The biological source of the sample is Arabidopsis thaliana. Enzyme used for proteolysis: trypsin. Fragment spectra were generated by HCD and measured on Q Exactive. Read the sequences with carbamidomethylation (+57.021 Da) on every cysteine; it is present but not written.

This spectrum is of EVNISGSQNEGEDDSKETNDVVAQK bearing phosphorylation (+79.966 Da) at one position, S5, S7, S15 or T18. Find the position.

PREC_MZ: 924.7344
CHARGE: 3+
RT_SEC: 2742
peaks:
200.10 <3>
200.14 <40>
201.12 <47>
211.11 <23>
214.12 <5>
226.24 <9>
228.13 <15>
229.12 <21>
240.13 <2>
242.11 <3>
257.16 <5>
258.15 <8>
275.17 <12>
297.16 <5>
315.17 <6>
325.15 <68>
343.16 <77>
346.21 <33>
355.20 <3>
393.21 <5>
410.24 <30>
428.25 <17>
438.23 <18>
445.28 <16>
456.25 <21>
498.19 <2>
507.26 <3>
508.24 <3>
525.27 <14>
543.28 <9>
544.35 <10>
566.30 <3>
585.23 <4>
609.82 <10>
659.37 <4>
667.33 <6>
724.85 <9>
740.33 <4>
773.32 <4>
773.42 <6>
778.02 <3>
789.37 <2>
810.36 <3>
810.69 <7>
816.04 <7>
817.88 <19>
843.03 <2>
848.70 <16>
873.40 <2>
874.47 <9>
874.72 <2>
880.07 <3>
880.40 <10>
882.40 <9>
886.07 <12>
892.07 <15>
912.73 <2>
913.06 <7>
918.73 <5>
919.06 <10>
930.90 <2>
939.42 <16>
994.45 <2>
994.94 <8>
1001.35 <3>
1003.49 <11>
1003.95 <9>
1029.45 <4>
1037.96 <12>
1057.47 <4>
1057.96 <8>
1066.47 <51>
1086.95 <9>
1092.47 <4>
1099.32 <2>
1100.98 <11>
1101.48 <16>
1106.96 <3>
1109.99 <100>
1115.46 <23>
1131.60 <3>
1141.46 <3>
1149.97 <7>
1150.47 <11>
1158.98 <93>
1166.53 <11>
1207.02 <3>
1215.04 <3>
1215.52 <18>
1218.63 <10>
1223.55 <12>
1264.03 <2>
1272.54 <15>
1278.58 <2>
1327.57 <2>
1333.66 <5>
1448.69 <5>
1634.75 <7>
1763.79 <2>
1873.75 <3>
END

Answer: S7 (EVNISGS(+79.97)QNEGEDDSKETNDVVAQK). Evidence: b5 at 543.28 and y19++ at 1086.95. Fits S7. Does not fit S5. y11++ at 609.82, y15++ at 817.88 and y17++ at 939.42 will fit S7 but will not fit S15. The fragment evidence, y11++ at 609.82, y15++ at 817.88 and y17++ at 939.42, agrees with S7 but not with T18.

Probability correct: 0.99
Peak annotations: int(AQ) = 200.10 | int(NI-CO) = 200.14 | a2 = 201.12 | b2-H2O = 211.11 | int(VN) = 214.12 | int(NI) = 228.13 | b2 = 229.12 | y2-H2O = 257.16 | y2-NH3 = 258.15 | y2 = 275.17 | a3 = 315.17 | b3-H2O = 325.15 | b3 = 343.16 | y3 = 346.21 | y4-NH3 = 428.25 | b4-H2O = 438.23 | y4 = 445.28 | b4 = 456.25 | b5-H2O = 525.27 | b5 = 543.28 | y5 = 544.35 | y10++ = 566.30 | y11++ = 609.82 | y6 = 659.37 | y12++ = 667.33 | y13++ = 724.85 | y7 = 773.42 | y14++ = 789.37 | y22+++ = 810.69 | y15++ = 817.88 | y23+++ = 848.70 | y16-H2O++ = 873.40 | y8 = 874.47 | y16++ = 882.40 | precursor-H3PO4+++ = 892.07 | precursor-H2O+++ = 918.73 | precursor-NH3+++ = 919.06 | y17-NH3++ = 930.90 | y17++ = 939.42 | y18-H2O++ = 994.45 | y18-NH3++ = 994.94 | y19-H3PO4++ = 1037.96 | y20-H3PO4++ = 1066.47 | y19++ = 1086.95 | y21-H3PO4++ = 1109.99 | y20++ = 1115.46 | y10 = 1131.60 | y21-H2O++ = 1149.97 | y21-NH3++ = 1150.47 | y21++ = 1158.98 | y22-H3PO4++ = 1166.53 | y22++ = 1215.52 | y11 = 1218.63 | y23-H3PO4++ = 1223.55 | y23-NH3++ = 1264.03 | y23++ = 1272.54 | y12 = 1333.66 | y13 = 1448.69 | y15 = 1634.75 | y16 = 1763.79